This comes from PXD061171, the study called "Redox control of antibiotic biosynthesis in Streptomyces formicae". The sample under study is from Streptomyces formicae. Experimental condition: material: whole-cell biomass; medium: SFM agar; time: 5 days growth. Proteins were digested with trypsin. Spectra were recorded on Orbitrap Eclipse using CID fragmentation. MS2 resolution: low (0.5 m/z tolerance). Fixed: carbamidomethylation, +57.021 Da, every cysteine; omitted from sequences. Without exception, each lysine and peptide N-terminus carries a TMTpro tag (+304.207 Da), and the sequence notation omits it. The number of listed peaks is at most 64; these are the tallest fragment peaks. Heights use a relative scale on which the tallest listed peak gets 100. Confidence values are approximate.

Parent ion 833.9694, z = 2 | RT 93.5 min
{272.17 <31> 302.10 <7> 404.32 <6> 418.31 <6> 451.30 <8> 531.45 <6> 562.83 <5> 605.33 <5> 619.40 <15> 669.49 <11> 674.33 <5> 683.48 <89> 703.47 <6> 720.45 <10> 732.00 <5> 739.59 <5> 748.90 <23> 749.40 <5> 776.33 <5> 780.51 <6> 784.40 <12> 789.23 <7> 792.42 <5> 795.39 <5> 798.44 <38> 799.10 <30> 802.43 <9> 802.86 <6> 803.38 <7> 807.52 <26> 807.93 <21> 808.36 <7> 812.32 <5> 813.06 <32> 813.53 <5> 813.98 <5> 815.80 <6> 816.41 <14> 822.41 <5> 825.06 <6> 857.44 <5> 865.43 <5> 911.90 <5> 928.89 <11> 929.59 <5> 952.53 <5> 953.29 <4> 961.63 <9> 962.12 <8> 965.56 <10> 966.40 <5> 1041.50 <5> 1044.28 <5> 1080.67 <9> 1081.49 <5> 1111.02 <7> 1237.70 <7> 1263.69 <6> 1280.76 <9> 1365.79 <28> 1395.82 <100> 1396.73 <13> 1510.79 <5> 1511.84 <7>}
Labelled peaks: y2 +PR 272.17; y11 1263.69; b1 +V 404.32; b4 +FTS 739.59; b6 +LL 965.56; b9 +TVD 1280.76; b10 +D 1395.82; y7-NH3 798.44; p-H2O++ 825.06; b6 isotope 966.40; b10 isotope 1396.73
Best hit: VFTSLLTVDDPR - confident
Chemical formula: C69[13C]7H124N16[15N]2O23 | Monoisotopic mass: 1665.9262 Da | Matched intensity: 29% | Cleavages seen: 5 of 11 | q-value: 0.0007 | Neutral mass: 1665.924 Da